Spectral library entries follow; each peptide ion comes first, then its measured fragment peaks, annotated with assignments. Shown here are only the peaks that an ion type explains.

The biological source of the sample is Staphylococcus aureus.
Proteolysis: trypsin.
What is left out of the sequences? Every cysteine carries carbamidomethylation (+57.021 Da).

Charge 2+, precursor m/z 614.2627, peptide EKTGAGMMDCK
m/z 102.0554 (I=2) (a1)
m/z 129.0658 (I=2) (GA internal)
m/z 129.1025 (I=100) (y1-H2O)
m/z 130.0864 (I=4) (y1-NH3)
m/z 133.0429 (I=3) (C(cam) immonium)
m/z 147.1127 (I=8) (y1)
m/z 159.0769 (I=2) (TG internal)
m/z 240.1344 (I=70) (b2-H2O)
m/z 258.1441 (I=18) (b2)
m/z 289.1320 (I=5) (y2-H2O)
m/z 290.1163 (I=7) (y2-NH3)
m/z 307.1436 (I=65) (y2)
m/z 341.1815 (I=9) (b3-H2O)
m/z 359.1918 (I=11) (b3)
m/z 398.2014 (I=4) (b4-H2O)
m/z 407.1084 (I=2) (MDC internal)
m/z 422.1707 (I=16) (y3)
m/z 487.2495 (I=2) (b5)
m/z 549.7429 (I=9) (y10²⁺)
m/z 553.2119 (I=11) (y4)
m/z 605.2585 (I=23) (precursor-H2O²⁺)
m/z 657.2988 (I=5) (b7-H2O)
m/z 684.2504 (I=9) (y5)
m/z 741.2743 (I=30) (y6)
m/z 812.3042 (I=13) (y7)
m/z 869.3322 (I=35) (y8)
m/z 903.3666 (I=6) (b9-H2O)
m/z 921.3780 (I=5) (b9)
m/z 952.3754 (I=9) (y9-H2O)
m/z 970.3805 (I=61) (y9)
Estimated confidence: very strong

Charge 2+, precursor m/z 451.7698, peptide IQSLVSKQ
m/z 72.0815 (I=5) (V immonium)
m/z 84.0451 (I=2) (Q-NH3 immonium)
m/z 84.0814 (I=11) (K-NH3 immonium)
m/z 86.0971 (I=100) (L/I immonium)
m/z 101.0713 (I=3) (Q immonium)
m/z 101.1077 (I=1) (K immonium)
m/z 130.0502 (I=4) (y1-NH3)
m/z 147.0766 (I=12) (y1)
m/z 173.1288 (I=2) (SL-CO internal)
m/z 187.1085 (I=2) (VS internal)
m/z 198.1245 (I=2) (SK-H2O internal)
m/z 201.1236 (I=5) (SL internal)
m/z 214.1553 (I=2) (a2)
m/z 216.1345 (I=28) (SK internal)
m/z 225.1236 (I=11) (b2-NH3)
m/z 242.1501 (I=22) (b2)
m/z 275.1710 (I=9) (y2)
m/z 300.1920 (I=5) (SLV internal)
m/z 311.1720 (I=3) (b3-H2O)
m/z 312.1548 (I=2) (b3-NH3)
m/z 315.2029 (I=3) (VSK internal)
m/z 329.1820 (I=7) (b3)
m/z 344.1931 (I=1) (y3-H2O)
m/z 362.2039 (I=20) (y3)
m/z 386.2203 (I=7) (y7-H2O²⁺)
m/z 428.2504 (I=1) (QSLV internal)
m/z 442.7594 (I=7) (precursor-H2O²⁺)
m/z 461.2716 (I=9) (y4)
m/z 574.3566 (I=2) (y5)
m/z 643.3795 (I=2) (y6-H2O)
m/z 661.3887 (I=19) (y6)
m/z 789.4486 (I=2) (y7)
Estimated confidence: very strong

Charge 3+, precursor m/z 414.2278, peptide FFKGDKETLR
m/z 86.0970 (I=11) (L/I immonium)
m/z 88.0399 (I=1) (D immonium)
m/z 102.0556 (I=3) (E immonium)
m/z 120.0810 (I=100) (F immonium)
m/z 175.1191 (I=10) (y1)
m/z 267.1492 (I=17) (a2)
m/z 276.1704 (I=5) (FK internal)
m/z 288.2024 (I=3) (y2)
m/z 295.1436 (I=2) (b2)
m/z 301.1508 (I=3) (KGD internal)
m/z 315.1852 (I=1) (y5-NH3²⁺)
m/z 323.6980 (I=3) (y5²⁺)
m/z 365.2037 (I=2) (y9³⁺)
m/z 389.2506 (I=16) (y3)
m/z 400.7157 (I=2) (y7-H2O²⁺)
m/z 408.2282 (I=3) (precursor-H2O³⁺)
m/z 409.7214 (I=7) (y7²⁺)
m/z 429.2457 (I=4) (KGDK internal)
m/z 448.2205 (I=3) (FKGD internal)
m/z 464.7632 (I=5) (y8-H2O²⁺)
m/z 465.2582 (I=9) (y8-NH3²⁺)
m/z 473.7693 (I=27) (y8²⁺)
m/z 500.2851 (I=3) (y4-H2O)
m/z 518.2939 (I=14) (y4)
m/z 538.2983 (I=4) (y9-H2O²⁺)
m/z 547.3038 (I=18) (y9²⁺)
m/z 595.2908 (I=2) (b5)
m/z 646.3887 (I=5) (y5)
m/z 761.4183 (I=2) (y6)
m/z 800.4271 (I=1) (y7-H2O)
m/z 801.4183 (I=1) (y7-NH3)
m/z 818.4384 (I=17) (y7)
Estimated confidence: very strong

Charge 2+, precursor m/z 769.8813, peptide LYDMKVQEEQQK
m/z 129.1026 (I=43) (y1-H2O)
m/z 130.0868 (I=10) (y1-NH3)
m/z 136.0757 (I=100) (Y immonium)
m/z 249.1603 (I=42) (a2)
m/z 258.1455 (I=15) (y2-NH3)
m/z 260.1416 (I=13) (MK internal)
m/z 277.1550 (I=11) (b2)
m/z 279.0970 (I=13) (YD internal)
m/z 392.1826 (I=62) (b3)
m/z 532.2688 (I=11) (y4)
m/z 574.2929 (I=17) (y9²⁺)
m/z 631.8034 (I=16) (y10²⁺)
m/z 661.3190 (I=11) (y5)
m/z 713.3378 (I=13) (y11²⁺)
m/z 732.3691 (I=10) (b6-H2O)
m/z 750.3840 (I=14) (b6)
m/z 761.3749 (I=9) (precursor-NH3²⁺)
m/z 789.3732 (I=24) (y6)
m/z 888.4408 (I=43) (y7)
m/z 1016.5418 (I=16) (y8)
m/z 1136.5430 (I=11) (b9)
m/z 1262.5890 (I=17) (y10)
Estimated confidence: very strong

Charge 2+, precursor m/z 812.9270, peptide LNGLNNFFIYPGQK
m/z 120.0811 (I=6) (F immonium)
m/z 129.1026 (I=8) (y1-H2O)
m/z 130.0866 (I=3) (y1-NH3)
m/z 136.0763 (I=5) (Y immonium)
m/z 143.1185 (I=3) (GL-CO internal)
m/z 147.1130 (I=4) (y1)
m/z 171.1132 (I=3) (GL internal)
m/z 172.0721 (I=3) (NG internal)
m/z 200.1398 (I=3) (a2)
m/z 211.1086 (I=4) (b2-NH3)
m/z 228.1353 (I=15) (b2)
m/z 229.0937 (I=4) (NN internal)
m/z 257.1628 (I=4) (a3)
m/z 258.1462 (I=3) (y2-NH3)
m/z 267.1464 (I=5) (b3-H2O)
m/z 268.1282 (I=3) (b3-NH3)
m/z 275.1727 (I=5) (y2)
m/z 283.1408 (I=13) (PGQ internal)
m/z 285.1568 (I=31) (b3)
m/z 332.1929 (I=8) (y3)
m/z 370.2460 (I=4) (a4)
m/z 376.1628 (I=5) (NNF internal)
m/z 398.2408 (I=2) (b4)
m/z 409.1885 (I=3) (NFF internal)
m/z 411.2367 (I=5) (y4-H2O)
m/z 412.2209 (I=3) (y4-NH3)
m/z 429.2470 (I=100) (y4)
m/z 495.2578 (I=3) (b5-NH3)
m/z 523.2309 (I=3) (NNFF internal)
m/z 592.3119 (I=39) (y5)
m/z 609.3062 (I=5) (b6-NH3)
m/z 705.3948 (I=15) (y6)
m/z 852.4655 (I=21) (y7)
m/z 903.4326 (I=4) (b8-NH3)
m/z 999.5353 (I=11) (y8)
m/z 1113.5732 (I=9) (y9)
m/z 1210.5930 (I=3) (y10-NH3)
m/z 1227.6198 (I=15) (y10)
m/z 1397.7115 (I=3) (y12)
m/z 1398.7231 (I=3) (y12 13C)
Estimated confidence: very strong

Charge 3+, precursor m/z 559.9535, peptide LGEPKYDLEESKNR
m/z 136.0756 (I=14) (Y immonium)
m/z 143.1176 (I=15) (a2)
m/z 159.0768 (I=6) (GE-CO internal)
m/z 171.1129 (I=41) (b2)
m/z 175.1187 (I=22) (y1)
m/z 187.0713 (I=11) (GE internal)
m/z 226.1551 (I=41) (PK internal)
m/z 252.6483 (I=23) (y4²⁺)
m/z 272.1615 (I=5) (a3)
m/z 289.1618 (I=12) (y2)
m/z 300.1549 (I=16) (b3)
m/z 308.1648 (I=17) (y5-H2O²⁺)
m/z 317.1713 (I=9) (y5²⁺)
m/z 381.6898 (I=6) (y6²⁺)
m/z 417.2576 (I=13) (y3)
m/z 438.2321 (I=13) (y7²⁺)
m/z 460.2359 (I=28) (y11³⁺)
m/z 504.2962 (I=42) (y4)
m/z 522.2575 (I=10) (y13³⁺)
m/z 577.2761 (I=15) (y9²⁺)
m/z 617.3299 (I=10) (PKYDL internal)
m/z 633.3320 (I=52) (y5)
m/z 641.3275 (I=19) (y10²⁺)
m/z 680.8481 (I=12) (y11-H2O²⁺)
m/z 681.3344 (I=6) (y11-NH3²⁺)
m/z 689.8522 (I=100) (y11²⁺)
m/z 744.3586 (I=6) (y6-H2O)
m/z 745.3693 (I=10) (y12-H2O²⁺)
m/z 746.3716 (I=14) (PKYDLE internal)
m/z 762.3758 (I=29) (y6)
m/z 774.3765 (I=6) (y13-NH3²⁺)
m/z 782.8851 (I=33) (y13²⁺)
m/z 803.3942 (I=26) (b7)
m/z 875.4479 (I=17) (y7)
m/z 916.4771 (I=13) (b8)
m/z 990.4879 (I=13) (y8)
m/z 1045.5223 (I=7) (b9)
m/z 1153.5541 (I=34) (y9)
Estimated confidence: very strong